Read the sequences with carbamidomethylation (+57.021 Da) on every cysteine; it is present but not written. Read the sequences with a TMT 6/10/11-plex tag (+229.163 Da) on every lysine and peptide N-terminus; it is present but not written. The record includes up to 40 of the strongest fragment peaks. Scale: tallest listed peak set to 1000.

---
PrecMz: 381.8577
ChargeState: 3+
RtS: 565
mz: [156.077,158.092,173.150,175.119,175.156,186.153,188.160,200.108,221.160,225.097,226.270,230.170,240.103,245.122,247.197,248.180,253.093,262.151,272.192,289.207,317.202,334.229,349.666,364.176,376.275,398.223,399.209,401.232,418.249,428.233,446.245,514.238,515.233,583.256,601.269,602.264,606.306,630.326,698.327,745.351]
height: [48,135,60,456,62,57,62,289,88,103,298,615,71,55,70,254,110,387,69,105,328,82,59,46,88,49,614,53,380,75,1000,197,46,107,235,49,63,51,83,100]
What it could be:
* SEPSDHSR: 0.99
Mods: only the fixed ones
Formula: C43[13C]4H75N14[15N]O18
Monoisotopic mass: 1142.5519 Da
Precursor mass error: -0.6 ppm
Matched intensity: 77%
Bond coverage: 7 of 7
From protein: Tight junction protein 1 (TJP1, Q07157)
Residues: 320-327
Species: Homo sapiens
Peak annotations: 175.119: y_1 +R; 262.151: y_2 +S; 399.209: y_3 +H; 200.108: y_3^2+; 514.238: y_4 +D; 601.269: y_5 +S; 698.327: y_6 +P; 349.666: y_6^2+; 317.202: b_1 +S; 446.245: b_2 +E; 630.326: b_4 +PS; 745.351: b_5 +D; 158.092: y_1-NH3; 245.122: y_2-NH3; 583.256: y_5-H2O; 428.233: b_2-H2O; 289.207: a_1; 418.249: a_2; 225.097: int HS; 253.093: int DH; 230.170: cleaved tag

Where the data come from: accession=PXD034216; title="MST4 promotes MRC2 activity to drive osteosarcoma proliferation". Species of origin: Homo sapiens. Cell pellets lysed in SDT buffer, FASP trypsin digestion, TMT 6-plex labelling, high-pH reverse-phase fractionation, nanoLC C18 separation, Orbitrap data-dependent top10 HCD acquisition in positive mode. Experimental condition: strain: SaOS-2; material: osteosarcoma cells; tmt mix: MST4 overexpression and empty vector control, three replicates each. The protease here was trypsin. How were the spectra acquired? On Orbitrap Fusion, using HCD.